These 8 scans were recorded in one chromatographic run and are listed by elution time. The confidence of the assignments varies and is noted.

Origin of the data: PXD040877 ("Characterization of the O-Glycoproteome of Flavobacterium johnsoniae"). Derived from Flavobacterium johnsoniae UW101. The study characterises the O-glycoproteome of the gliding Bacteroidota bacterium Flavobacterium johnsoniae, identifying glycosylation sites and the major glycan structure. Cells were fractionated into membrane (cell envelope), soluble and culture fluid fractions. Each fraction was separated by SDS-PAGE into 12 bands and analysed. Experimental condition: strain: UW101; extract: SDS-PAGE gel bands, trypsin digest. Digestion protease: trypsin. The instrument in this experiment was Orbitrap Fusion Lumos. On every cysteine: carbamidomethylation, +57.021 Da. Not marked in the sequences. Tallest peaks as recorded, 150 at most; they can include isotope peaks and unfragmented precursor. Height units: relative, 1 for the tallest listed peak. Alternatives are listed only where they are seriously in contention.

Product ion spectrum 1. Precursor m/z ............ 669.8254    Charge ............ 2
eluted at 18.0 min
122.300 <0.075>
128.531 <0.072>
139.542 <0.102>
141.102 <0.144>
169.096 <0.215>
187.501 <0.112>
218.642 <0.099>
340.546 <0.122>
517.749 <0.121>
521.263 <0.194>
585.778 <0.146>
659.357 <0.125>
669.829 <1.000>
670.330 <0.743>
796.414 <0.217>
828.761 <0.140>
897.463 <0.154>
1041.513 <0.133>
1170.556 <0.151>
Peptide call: PAEGSTHNQNKR, good
Modified residues: none | Species: Flavobacterium johnsoniae
Interpreted peaks:
669.829 → prec^2
670.330 → prec^2 isotope
796.414 → y6
169.096 → b2
521.263 → y9^2
897.463 → y7
1170.556 → y10
585.778 → y10^2
141.102 → a2
1041.513 → y9
659.357 → y5

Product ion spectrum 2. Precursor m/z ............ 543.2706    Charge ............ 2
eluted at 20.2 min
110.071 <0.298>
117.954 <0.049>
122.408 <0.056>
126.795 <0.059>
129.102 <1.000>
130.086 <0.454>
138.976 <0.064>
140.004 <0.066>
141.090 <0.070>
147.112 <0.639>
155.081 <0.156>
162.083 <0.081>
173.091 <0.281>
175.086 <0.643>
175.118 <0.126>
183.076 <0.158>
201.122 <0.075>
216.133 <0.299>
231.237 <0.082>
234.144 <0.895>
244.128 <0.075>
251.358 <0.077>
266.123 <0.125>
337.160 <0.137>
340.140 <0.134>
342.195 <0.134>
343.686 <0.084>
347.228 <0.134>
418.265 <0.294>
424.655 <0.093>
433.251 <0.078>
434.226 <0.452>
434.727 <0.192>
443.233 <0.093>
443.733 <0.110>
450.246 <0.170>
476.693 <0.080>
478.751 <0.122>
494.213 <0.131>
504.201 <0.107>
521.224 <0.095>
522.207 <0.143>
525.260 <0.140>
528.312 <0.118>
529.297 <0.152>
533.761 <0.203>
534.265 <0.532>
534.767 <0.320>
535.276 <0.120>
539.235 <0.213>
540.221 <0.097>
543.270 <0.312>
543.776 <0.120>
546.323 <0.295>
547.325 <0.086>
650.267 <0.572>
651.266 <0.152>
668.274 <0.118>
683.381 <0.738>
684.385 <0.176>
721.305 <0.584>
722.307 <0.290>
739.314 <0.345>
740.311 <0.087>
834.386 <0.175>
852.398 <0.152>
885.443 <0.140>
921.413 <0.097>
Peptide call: EAW(ox)HQALSK, fair
Interpreted peaks:
129.102 → y1-H2O
234.144 → y2
683.381 → y6
147.112 → y1
721.305 → b6-H2O
650.267 → b5-H2O
534.265 → prec-H2O^2
130.086 → y1-NH3
434.226 → y7-H2O^2
739.314 → b6
534.767 → prec-H2O^2 isotope
543.270 → prec^2
216.133 → y2-H2O
110.071 → imm. H
546.323 → y5
418.265 → y4
722.307 → b6-H2O isotope
173.091 → a2
539.235 → AW(ox)HQ internal
434.727 → y7-H2O^2 isotope
684.385 → y6 isotope
834.386 → b7-H2O
450.246 → HQAL internal
183.076 → b2-H2O
852.398 → b7
529.297 → y5-NH3
651.266 → b5-H2O isotope
522.207 → b4-H2O
337.160 → HQA internal
340.140 → W(ox)H internal
342.195 → y6^2
347.228 → y3
266.123 → HQ internal
478.751 → y8^2
543.776 → prec^2 isotope
528.312 → y5-H2O
668.274 → b5
921.413 → b8-H2O
540.221 → b4
443.233 → y7^2
740.311 → b6 isotope
547.325 → y5 isotope
201.122 → y4-NH3^2

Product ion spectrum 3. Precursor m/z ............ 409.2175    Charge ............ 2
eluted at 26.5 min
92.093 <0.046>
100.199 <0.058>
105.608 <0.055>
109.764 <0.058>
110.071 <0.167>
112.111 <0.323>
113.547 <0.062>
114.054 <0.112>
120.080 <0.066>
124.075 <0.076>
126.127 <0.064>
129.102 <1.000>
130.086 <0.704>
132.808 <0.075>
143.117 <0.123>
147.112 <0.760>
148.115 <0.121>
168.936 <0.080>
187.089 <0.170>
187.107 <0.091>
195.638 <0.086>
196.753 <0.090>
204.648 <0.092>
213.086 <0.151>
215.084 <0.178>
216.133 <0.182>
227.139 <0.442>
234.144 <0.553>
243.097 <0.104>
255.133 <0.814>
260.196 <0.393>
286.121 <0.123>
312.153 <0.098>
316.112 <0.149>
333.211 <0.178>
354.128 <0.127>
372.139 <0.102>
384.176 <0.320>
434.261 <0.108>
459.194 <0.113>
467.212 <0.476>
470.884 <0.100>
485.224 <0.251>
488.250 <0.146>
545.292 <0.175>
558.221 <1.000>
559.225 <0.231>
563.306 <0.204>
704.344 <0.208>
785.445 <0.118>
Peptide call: (+26)-LDETVSK, good
Modified residues: an acetaldehyde adduct on the N-terminus | Species: Flavobacterium johnsoniae
Interpreted peaks:
129.102 → y1-H2O
255.133 → b2
147.112 → y1
130.086 → y1-NH3
234.144 → y2
467.212 → b4-H2O
227.139 → a2
112.111 → a1
384.176 → b3
485.224 → b4
563.306 → y5
216.133 → y2-H2O
333.211 → y3
545.292 → y5-H2O
148.115 → y1 isotope
434.261 → y4
187.107 → VS internal

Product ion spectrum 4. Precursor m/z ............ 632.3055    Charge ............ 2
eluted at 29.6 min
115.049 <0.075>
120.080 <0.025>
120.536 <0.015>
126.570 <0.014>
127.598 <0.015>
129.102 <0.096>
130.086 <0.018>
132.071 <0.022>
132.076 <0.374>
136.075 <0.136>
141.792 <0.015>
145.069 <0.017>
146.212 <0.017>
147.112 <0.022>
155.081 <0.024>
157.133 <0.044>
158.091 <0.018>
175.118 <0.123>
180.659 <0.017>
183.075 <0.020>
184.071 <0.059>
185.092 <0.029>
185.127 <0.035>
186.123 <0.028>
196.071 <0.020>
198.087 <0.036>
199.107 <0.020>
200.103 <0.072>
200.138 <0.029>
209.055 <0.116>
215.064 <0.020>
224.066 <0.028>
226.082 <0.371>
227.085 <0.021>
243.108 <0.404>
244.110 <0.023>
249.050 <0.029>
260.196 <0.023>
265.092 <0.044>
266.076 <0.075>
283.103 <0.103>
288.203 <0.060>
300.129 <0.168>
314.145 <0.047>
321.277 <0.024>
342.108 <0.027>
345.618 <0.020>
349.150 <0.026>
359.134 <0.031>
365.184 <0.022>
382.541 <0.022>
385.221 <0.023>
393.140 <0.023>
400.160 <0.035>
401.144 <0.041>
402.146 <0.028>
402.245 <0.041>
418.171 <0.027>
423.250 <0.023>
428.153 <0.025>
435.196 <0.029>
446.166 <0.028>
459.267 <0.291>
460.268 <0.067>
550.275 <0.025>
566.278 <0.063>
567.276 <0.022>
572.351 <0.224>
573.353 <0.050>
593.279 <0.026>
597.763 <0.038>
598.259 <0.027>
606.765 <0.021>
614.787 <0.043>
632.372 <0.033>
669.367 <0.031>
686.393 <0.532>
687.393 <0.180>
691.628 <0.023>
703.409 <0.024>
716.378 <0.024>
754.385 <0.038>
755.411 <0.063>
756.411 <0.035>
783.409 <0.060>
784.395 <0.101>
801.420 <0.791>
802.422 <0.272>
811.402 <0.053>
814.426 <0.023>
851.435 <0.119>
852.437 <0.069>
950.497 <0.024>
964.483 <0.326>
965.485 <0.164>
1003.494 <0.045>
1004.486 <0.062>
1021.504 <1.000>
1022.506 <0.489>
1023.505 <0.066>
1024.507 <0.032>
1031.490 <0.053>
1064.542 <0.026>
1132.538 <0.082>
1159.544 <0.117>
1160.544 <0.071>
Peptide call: NQGYN(deam)NIGNLR, firm
Modified residues: deamidation on N5 | Species: Flavobacterium johnsoniae
Interpreted peaks:
1021.504 → y9
801.420 → y7
686.393 → y6
1022.506 → y9 isotope
243.108 → b2
226.082 → b2-NH3
964.483 → y8
459.267 → y4
802.422 → y7 isotope
572.351 → y5
687.393 → y6 isotope
300.129 → b3
965.485 → y8 isotope
136.075 → imm. Y
175.118 → y1
283.103 → b3-NH3
784.395 → y7-NH3
1132.538 → y10-NH3
460.268 → y4 isotope
1023.505 → y9 2nd isotope
1004.486 → y9-NH3
288.203 → y2
573.353 → y5 isotope
402.245 → y3
1024.507 → y9 3rd isotope
669.367 → y6-NH3
446.166 → b4-NH3
349.150 → QGY internal
385.221 → y3-NH3
244.110 → b2 isotope
393.140 → YN(deam)N internal
227.085 → b2-NH3 isotope
158.091 → y1-NH3

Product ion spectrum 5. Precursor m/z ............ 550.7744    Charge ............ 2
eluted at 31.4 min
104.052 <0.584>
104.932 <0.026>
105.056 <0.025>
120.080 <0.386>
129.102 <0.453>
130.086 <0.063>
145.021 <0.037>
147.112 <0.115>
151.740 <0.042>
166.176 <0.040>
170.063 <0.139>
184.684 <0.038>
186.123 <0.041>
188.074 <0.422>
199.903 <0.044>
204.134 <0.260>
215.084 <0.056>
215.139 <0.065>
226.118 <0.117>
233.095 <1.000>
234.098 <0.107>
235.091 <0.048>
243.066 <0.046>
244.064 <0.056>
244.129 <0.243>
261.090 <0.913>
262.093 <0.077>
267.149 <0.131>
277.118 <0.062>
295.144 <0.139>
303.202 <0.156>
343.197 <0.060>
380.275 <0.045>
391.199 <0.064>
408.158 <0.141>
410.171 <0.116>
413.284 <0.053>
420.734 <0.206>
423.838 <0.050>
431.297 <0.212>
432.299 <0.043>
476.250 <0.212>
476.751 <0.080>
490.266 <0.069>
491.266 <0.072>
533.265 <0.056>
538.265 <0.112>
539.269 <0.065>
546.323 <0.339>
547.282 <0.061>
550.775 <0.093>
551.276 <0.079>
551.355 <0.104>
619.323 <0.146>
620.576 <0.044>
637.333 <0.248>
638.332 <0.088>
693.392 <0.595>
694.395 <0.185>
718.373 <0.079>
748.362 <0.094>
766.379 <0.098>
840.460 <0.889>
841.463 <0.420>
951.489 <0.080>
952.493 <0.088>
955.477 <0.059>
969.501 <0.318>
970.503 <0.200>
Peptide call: MEFFDKVGK, firm
Modified residues: none | Species: Flavobacterium johnsoniae
Interpreted peaks:
233.095 → a2
261.090 → b2
840.460 → y7
693.392 → y6
104.052 → imm. M
129.102 → y1-H2O
841.463 → y7 isotope
120.080 → imm. F
546.323 → y5
969.501 → y8
204.134 → y2
244.129 → DK internal
476.250 → y8-H2O^2
431.297 → y4
420.734 → y7^2
970.503 → y8 isotope
694.395 → y6 isotope
303.202 → y3
408.158 → b3
295.144 → FF internal
267.149 → FF-CO internal
410.171 → FFD internal
147.112 → y1
538.265 → FFDK internal
234.098 → a2 isotope
550.775 → prec^2
952.493 → y8-H2O isotope
951.489 → y8-H2O
476.751 → y8-H2O^2 isotope
551.276 → prec^2 isotope
262.093 → b2 isotope
490.266 → FDKV internal
539.269 → FFDK internal isotope
391.199 → FDK internal
130.086 → y1-NH3
277.118 → EF internal
343.197 → DKV internal
413.284 → y4-H2O
432.299 → y4 isotope
186.123 → y2-H2O
105.056 → imm. M isotope

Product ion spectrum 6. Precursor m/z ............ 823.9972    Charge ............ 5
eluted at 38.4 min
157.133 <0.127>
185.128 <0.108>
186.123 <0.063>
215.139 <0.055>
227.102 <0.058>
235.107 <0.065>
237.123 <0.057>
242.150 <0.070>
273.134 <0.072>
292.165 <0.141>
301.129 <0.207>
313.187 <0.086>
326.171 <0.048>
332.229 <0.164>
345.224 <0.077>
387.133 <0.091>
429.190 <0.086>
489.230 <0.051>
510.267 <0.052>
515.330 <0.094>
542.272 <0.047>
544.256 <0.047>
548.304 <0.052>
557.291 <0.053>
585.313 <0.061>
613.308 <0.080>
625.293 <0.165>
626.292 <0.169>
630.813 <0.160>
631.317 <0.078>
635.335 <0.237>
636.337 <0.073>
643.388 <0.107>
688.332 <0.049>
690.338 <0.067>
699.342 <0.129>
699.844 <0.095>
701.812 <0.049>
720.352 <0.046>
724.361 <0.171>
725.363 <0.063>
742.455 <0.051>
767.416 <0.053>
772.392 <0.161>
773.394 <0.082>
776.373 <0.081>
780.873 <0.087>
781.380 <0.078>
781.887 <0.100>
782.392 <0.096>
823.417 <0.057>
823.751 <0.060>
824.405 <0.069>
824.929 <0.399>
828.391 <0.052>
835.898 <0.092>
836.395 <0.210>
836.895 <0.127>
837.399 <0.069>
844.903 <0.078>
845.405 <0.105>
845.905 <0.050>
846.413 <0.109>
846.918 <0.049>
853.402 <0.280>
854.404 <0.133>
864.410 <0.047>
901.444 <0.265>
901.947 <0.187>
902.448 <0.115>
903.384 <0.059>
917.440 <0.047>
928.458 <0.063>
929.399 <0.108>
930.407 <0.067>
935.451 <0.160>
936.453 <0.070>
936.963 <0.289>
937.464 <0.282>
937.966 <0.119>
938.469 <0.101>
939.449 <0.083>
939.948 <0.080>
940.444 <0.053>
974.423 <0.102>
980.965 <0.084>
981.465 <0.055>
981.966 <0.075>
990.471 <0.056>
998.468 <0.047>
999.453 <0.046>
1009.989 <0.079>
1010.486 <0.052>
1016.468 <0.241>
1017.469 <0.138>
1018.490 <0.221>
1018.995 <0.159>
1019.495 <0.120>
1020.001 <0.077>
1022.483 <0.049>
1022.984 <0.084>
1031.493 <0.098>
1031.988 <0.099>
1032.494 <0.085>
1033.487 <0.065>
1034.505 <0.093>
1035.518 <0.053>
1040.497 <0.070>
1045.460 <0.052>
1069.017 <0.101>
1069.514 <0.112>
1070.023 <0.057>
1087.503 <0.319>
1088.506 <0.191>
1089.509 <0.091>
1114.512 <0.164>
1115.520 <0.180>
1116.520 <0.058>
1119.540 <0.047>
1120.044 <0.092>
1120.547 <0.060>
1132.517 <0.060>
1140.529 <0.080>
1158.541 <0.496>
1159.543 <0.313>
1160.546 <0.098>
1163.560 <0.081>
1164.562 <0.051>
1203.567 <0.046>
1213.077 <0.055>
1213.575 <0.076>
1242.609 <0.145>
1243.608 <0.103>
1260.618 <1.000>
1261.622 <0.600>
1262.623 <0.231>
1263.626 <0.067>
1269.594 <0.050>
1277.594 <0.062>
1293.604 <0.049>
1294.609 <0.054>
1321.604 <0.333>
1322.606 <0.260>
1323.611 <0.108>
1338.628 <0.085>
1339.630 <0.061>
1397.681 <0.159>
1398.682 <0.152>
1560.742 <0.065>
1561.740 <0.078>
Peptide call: LASTHDVEYAAYKIEGETTYAIQYHPEVYHSTDGKK with an M+1 precursor, firm
Modified residues: none | Species: Flavobacterium johnsoniae
Interpreted peaks:
1260.618 → y11
1261.622 → y11 isotope
1158.541 → b11
1321.604 → b12
1087.503 → b10
1159.543 → b11 isotope
936.963 → y16^2
937.464 → y16^2 isotope
853.402 → b8
901.444 → y15^2
1322.606 → b12 isotope
1016.468 → b9
635.335 → y6
1262.623 → y11 2nd isotope
1018.490 → y17^2
836.395 → y14-NH3^2
301.129 → YH internal
1088.506 → b10 isotope
901.947 → y15^2 isotope
724.361 → b7
626.292 → PEVYH internal
625.293 → b6
332.229 → y3
772.392 → y7
630.813 → y11^2
935.451 → y8
1018.995 → y17^2 isotope
1397.681 → y12
1398.682 → y12 isotope
1242.609 → y11-H2O
292.165 → YK internal
1017.469 → b9 isotope
854.404 → b8 isotope
699.342 → y12^2
157.133 → a2
836.895 → y14-NH3^2 isotope
1019.495 → y17^2 2nd isotope
937.966 → y16^2 2nd isotope
902.448 → y15^2 2nd isotope
1069.514 → y18^2 isotope
846.413 → b15^2
1323.611 → b12 2nd isotope
185.128 → b2
845.405 → y14^2 isotope
1243.608 → y11-H2O isotope
938.469 → y16^2 3rd isotope
1069.017 → y18^2
781.887 → b14^2
1031.988 → b19-H2O^2 isotope
1160.546 → b11 2nd isotope
1031.493 → b19-H2O^2
782.392 → b14^2 isotope
699.844 → y12^2 isotope
1120.044 → y19^2 isotope
835.898 → y14-H2O^2
1089.509 → b10 2nd isotope
780.873 → y13^2
313.187 → AIQ internal
429.190 → QYH internal
1032.494 → b19-H2O^2 2nd isotope
980.965 → b18-H2O^2
939.449 → b17^2
773.394 → y7 isotope
1163.560 → y10
939.948 → b17^2 isotope
1140.529 → b11-H2O
1009.989 → y17-NH3^2
631.317 → y11^2 isotope
781.380 → y13^2 isotope
844.903 → y14^2
1561.740 → y13 isotope
1020.001 → y17^2 3rd isotope
981.966 → b18-H2O^2 2nd isotope
636.337 → y6 isotope
273.134 → YH-CO internal
936.453 → y8 isotope
1040.497 → b19^2
242.150 → IQ internal
837.399 → y14-NH3^2 2nd isotope
1263.626 → y11 3rd isotope
690.338 → y12-H2O^2
1560.742 → y13
235.107 → YA internal
725.363 → b7 isotope
928.458 → y16-NH3^2
186.123 → GK internal
1120.547 → y19^2 2nd isotope
227.102 → PE internal
1070.023 → y18^2 2nd isotope
981.465 → b18-H2O^2 isotope
1294.609 → a12 isotope
940.444 → b17^2 2nd isotope
510.267 → b5
548.304 → y5
1010.486 → y17-NH3^2 isotope
1164.562 → y10 isotope
489.230 → PEVY internal
1269.594 → b23-NH3^2
845.905 → y14^2 2nd isotope
1293.604 → a12
846.918 → b15^2 isotope
326.171 → PEV internal
542.272 → IQYH internal
917.440 → y8-H2O
1119.540 → y19^2
544.256 → b10^2
1203.567 → y21-H2O^2

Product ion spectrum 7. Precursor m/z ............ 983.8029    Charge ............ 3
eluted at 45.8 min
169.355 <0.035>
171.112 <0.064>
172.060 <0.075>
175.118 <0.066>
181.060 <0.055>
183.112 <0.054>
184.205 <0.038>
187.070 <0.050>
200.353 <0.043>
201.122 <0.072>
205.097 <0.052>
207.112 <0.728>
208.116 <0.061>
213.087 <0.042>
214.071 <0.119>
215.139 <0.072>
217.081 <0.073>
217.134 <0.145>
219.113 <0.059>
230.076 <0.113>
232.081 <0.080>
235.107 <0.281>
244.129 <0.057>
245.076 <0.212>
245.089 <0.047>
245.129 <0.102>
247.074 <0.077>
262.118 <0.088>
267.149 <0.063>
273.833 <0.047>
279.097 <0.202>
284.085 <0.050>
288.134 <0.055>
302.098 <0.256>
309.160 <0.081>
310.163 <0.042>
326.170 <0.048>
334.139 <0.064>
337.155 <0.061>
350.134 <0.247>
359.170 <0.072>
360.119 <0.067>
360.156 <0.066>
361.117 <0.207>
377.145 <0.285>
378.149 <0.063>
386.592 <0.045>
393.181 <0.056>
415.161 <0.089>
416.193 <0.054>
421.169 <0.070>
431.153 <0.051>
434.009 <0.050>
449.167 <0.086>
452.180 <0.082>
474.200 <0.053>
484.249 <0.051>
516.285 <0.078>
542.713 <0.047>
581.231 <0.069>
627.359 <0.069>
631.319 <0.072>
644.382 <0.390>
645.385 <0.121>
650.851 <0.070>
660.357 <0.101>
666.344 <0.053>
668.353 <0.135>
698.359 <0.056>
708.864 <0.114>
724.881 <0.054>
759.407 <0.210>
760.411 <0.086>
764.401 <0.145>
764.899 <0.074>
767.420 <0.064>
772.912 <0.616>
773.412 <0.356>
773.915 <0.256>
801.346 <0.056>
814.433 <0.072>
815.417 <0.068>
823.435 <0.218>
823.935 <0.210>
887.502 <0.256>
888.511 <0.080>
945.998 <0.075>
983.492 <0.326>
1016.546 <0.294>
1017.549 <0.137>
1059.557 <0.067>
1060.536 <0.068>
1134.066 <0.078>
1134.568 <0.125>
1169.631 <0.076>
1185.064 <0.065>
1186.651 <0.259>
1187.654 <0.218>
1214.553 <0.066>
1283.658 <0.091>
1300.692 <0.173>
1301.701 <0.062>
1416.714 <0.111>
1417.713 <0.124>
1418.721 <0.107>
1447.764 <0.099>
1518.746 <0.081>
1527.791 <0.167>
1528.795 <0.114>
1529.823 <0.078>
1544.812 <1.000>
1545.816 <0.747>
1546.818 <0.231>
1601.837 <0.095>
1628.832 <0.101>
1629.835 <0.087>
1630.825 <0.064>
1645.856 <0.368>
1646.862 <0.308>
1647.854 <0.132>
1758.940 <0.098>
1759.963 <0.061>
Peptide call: AYDEGFFNDMITPFNGLEKDNNLRK with an M+1 precursor, good / AYDEGFFN(deam)DMITPFNGLEKDNNLRK, speculative
The 1 Da shift has two readings: isotope or deamidation.
Modified residues: none | Species: Flavobacterium johnsoniae
Interpreted peaks, assuming the first:
1544.812 → y13
1545.816 → y13 isotope
207.112 → a2
772.912 → y13^2
644.382 → y5
1645.856 → y14
773.412 → y13^2 isotope
1646.862 → y14 isotope
1016.546 → y8
377.145 → FND internal
235.107 → b2
1186.651 → y10
302.098 → DEG internal
887.502 → y7
773.915 → y13^2 2nd isotope
350.134 → b3
1546.818 → y13 2nd isotope
823.435 → y14^2
1187.654 → y10 isotope
245.076 → DE internal
759.407 → y6
823.935 → y14^2 isotope
361.117 → NDM internal
279.097 → YD internal
1300.692 → y11
1527.791 → y13-NH3
764.401 → y13-NH3^2
217.134 → MI-CO internal
1017.549 → y8 isotope
1647.854 → y14 2nd isotope
645.385 → y5 isotope
1528.795 → y13-NH3 isotope
230.076 → ND internal
245.129 → MI internal
1628.832 → y14-NH3
1447.764 → y12
1758.940 → y15
1283.658 → y11-NH3
262.118 → FN internal
1629.835 → y14-NH3 isotope
449.167 → DEGF internal
760.411 → y6 isotope
888.511 → y7 isotope
247.074 → DM internal
1169.631 → y10-NH3
764.899 → y13-NH3^2 isotope
217.081 → DE-CO internal
359.170 → PFN internal
215.139 → IT internal
814.433 → y14-H2O^2
650.851 → y11^2
627.359 → y5-NH3
360.156 → DMI internal
1630.825 → y14-NH3 2nd isotope
171.112 → GL internal
334.139 → EGF internal
378.149 → FND internal isotope
1301.701 → y11 isotope
208.116 → a2 isotope
244.129 → KD internal
416.193 → PFNG internal
474.200 → NDMI internal
205.097 → GF internal
284.085 → DEG-H2O internal
187.070 → EG internal

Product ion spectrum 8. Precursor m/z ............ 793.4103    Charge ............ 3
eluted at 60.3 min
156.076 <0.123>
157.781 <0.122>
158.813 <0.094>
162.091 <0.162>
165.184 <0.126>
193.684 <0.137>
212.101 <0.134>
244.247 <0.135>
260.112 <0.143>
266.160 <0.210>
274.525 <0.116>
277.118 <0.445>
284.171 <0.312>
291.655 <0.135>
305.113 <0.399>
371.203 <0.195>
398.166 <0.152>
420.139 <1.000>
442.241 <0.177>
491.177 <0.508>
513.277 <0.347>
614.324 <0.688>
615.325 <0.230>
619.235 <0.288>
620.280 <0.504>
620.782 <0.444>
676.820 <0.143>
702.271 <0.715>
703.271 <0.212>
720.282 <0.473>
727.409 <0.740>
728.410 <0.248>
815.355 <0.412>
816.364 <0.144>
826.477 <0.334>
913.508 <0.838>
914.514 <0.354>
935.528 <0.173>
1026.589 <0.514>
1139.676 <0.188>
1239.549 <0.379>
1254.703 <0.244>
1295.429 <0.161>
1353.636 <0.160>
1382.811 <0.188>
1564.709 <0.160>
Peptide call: (+26)-YDDAQTIYKDLLSVLTAASHK, good
Modified residues: an acetaldehyde adduct on the N-terminus | Species: Flavobacterium johnsoniae
Interpreted peaks:
420.139 → b3
913.508 → y9
727.409 → y7
702.271 → b6-H2O
614.324 → y6
1026.589 → y10
491.177 → b4
620.280 → b10^2
720.282 → b6
277.118 → a2
620.782 → b10^2 isotope
815.355 → b7-H2O
305.113 → b2
1239.549 → b10
914.514 → y9 isotope
513.277 → y5
826.477 → y8
284.171 → y2
619.235 → b5
728.410 → y7 isotope
1254.703 → y12
615.325 → y6 isotope
703.271 → b6-H2O isotope
266.160 → y2-H2O
371.203 → y3
1139.676 → y11
442.241 → y4
935.528 → y17-H2O^2
162.091 → a1
816.364 → b7-H2O isotope
676.820 → b11^2